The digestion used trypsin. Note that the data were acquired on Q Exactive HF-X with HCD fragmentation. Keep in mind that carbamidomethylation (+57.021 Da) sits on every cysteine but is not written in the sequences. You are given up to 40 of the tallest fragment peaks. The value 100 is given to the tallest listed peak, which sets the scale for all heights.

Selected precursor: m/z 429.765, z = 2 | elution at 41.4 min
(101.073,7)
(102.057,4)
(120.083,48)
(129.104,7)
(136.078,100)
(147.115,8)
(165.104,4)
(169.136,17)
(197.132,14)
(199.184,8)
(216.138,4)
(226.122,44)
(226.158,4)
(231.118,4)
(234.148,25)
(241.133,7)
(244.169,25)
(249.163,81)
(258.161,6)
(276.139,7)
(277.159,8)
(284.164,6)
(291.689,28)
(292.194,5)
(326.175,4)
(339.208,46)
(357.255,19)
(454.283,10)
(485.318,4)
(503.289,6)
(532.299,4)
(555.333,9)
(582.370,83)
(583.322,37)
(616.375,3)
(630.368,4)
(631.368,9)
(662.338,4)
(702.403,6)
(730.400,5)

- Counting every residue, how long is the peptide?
  Residues: 7.

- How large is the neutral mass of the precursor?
  857.515 Da, calculated as (m/z − 1.00728) × 2.

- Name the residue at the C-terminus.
  K, that is, lysine.

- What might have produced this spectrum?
  1) LYPQLPK, probability 99%

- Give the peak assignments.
  136.08 is imm. Y, 582.37 is y5, 249.16 is a2, 339.21 is int. PQL, 226.12 is int. PQ, 291.69 is y5^2+, 244.17 is y2, 357.26 is y3, 277.16 is b2, 147.12 is y1, 129.10 is y1-H2O, 101.07 is imm. Q, 226.16 is y2-H2O, 485.32 is y4

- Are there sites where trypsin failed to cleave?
  No, none.